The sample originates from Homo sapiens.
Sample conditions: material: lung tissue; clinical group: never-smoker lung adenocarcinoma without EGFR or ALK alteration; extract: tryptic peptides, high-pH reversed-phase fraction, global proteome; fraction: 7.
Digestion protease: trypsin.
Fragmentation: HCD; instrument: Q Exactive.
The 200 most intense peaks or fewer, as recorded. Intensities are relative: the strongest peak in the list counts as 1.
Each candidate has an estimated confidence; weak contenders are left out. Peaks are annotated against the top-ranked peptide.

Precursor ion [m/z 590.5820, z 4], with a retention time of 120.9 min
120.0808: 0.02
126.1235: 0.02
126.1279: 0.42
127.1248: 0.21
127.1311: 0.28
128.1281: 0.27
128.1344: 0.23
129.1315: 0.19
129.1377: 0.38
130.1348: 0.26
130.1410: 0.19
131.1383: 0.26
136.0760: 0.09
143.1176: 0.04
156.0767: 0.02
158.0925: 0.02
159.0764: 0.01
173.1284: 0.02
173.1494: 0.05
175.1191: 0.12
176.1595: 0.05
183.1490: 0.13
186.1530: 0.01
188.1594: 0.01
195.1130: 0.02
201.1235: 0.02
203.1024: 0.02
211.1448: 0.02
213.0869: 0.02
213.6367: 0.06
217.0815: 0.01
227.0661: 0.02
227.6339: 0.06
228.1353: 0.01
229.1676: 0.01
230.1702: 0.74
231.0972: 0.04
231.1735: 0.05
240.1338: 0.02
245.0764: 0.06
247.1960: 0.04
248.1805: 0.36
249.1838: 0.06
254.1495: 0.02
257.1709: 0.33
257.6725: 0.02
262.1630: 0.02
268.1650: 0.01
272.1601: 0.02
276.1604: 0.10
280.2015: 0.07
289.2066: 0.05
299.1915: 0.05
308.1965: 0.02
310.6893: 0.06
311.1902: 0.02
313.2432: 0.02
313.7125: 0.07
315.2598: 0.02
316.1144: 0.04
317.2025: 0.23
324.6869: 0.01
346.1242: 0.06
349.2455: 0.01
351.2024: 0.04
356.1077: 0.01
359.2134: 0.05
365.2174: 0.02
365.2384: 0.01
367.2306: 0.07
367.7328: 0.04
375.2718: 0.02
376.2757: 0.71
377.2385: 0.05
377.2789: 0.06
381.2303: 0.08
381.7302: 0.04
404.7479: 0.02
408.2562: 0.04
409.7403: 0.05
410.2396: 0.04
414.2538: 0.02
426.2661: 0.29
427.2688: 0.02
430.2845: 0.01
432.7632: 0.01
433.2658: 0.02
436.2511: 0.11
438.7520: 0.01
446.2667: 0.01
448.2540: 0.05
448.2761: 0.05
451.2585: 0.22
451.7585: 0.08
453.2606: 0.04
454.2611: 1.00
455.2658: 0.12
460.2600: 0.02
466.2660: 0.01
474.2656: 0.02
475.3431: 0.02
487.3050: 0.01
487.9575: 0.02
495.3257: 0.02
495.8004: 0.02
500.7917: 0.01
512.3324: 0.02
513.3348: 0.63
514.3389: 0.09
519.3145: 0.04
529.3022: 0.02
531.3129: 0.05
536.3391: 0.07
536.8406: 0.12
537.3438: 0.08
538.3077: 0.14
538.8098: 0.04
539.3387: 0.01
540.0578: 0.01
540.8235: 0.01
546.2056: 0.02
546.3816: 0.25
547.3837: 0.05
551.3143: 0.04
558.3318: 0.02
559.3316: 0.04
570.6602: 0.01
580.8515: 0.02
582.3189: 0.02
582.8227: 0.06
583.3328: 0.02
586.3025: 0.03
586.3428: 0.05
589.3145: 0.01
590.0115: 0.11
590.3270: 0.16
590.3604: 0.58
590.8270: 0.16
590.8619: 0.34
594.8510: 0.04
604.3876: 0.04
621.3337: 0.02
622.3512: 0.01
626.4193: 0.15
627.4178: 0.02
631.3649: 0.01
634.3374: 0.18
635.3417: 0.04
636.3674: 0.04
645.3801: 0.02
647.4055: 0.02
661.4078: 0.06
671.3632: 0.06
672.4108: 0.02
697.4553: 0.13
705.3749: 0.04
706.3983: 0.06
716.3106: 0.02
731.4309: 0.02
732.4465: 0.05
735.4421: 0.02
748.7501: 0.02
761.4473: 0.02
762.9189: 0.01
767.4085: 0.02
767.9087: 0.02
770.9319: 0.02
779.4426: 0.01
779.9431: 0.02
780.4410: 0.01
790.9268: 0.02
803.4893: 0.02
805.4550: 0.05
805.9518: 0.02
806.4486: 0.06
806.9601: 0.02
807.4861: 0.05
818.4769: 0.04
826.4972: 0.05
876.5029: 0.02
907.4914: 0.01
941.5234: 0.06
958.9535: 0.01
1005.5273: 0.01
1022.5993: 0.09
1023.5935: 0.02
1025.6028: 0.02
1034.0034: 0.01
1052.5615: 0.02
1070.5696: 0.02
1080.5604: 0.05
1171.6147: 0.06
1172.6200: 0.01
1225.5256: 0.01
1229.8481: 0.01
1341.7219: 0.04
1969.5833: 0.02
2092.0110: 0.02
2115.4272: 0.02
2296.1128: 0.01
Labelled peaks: y1 +K[+229.1629] at 376.2757, y2 +H at 513.3348, y2^2+ at 257.1709, y3 +I at 626.4193, y3^2+ at 313.7125, y4 +A at 697.4553, y5 +E at 826.4972, y6 +D at 941.5234, y7 +E at 1070.5696, y8 +T at 1171.6147, y10 +GL at 1341.7219, y10^2+ at 671.3632, b1 +[+229.1629]-S at 317.2025, b2 +H at 454.2611, b2^2+ at 227.6339, b3 +P at 551.3143, b3^2+ at 276.1604, b4^2+ +P at 324.6869, b5 +I at 761.4473, b5^2+ at 381.2303, b6 +G at 818.4769, b6^2+ at 409.7403, b7^2+ +T at 460.2600, b9^2+ +VG at 538.3077, b10^2+ +L at 594.8510, b11^2+ +T at 645.3801, b13^2+ +ED at 767.4085, y2-H2O at 495.3257, y5-H2O^2+ at 404.7479, y7-H2O at 1052.5615, y9-NH3^2+ at 634.3374, y13-H2O^2+ at 790.9268, b2-H2O at 436.2511, b7-H2O^2+ at 451.2585, b8-H2O^2+ at 500.7917, b9-H2O^2+ at 529.3022, b11-H2O^2+ at 636.3674, a1 at 289.2066, a2 at 426.2661, GT internal at 159.0764, TV-CO internal at 173.1284, PI-CO internal at 183.1490, PP internal at 195.1130, TV internal at 201.1235, TE-CO internal at 203.1024, PI internal at 211.1448, TE-H2O internal at 213.0869, ED-CO internal at 217.0815, ED-H2O internal at 227.0661, TE internal at 231.0972, ED internal at 245.0764, IGT-H2O internal at 254.1495, PIG internal at 268.1650, IGT internal at 272.1601, PPI internal at 308.1965, DEA internal at 316.1144, TED internal at 346.1242, PPIG internal at 365.2174, PPIGT internal at 466.2660, whole tag at 230.1702, reporter at 126.1235, reporter at 126.1279, reporter at 127.1248, reporter at 127.1311, reporter at 128.1281, reporter at 128.1344, reporter at 129.1315, reporter at 129.1377, reporter at 130.1348, reporter at 130.1410, reporter at 131.1383, b2^2+ 13C at 228.1353, whole tag 13C at 231.1735, y2^2+ 13C at 257.6725, y1 13C at 377.2789, b5^2+ 13C at 381.7302, b6^2+ 13C at 410.2396, a2 13C at 427.2688, b7-H2O^2+ 13C at 451.7585, b2 13C at 455.2658, y2 13C at 514.3389, b9^2+ 13C at 538.8098, y3 13C at 627.4178, b13^2+ 13C at 767.9087, y8 13C at 1172.6200
Likeliest peptide: [+229.1629]-SHPPIGTVGLTEDEAIHK[+229.1629], secure, 99%
PTMs: a TMT 6/10/11-plex tag on the N-terminus and a TMT 6/10/11-plex tag on K18
Formula: C99[13C]8H173N25[15N]2O32
Calculated monoisotopic mass: 2358.2949 Da
Share of listed intensity explained: 65%
Backbone bonds with an ion: 17 of 17
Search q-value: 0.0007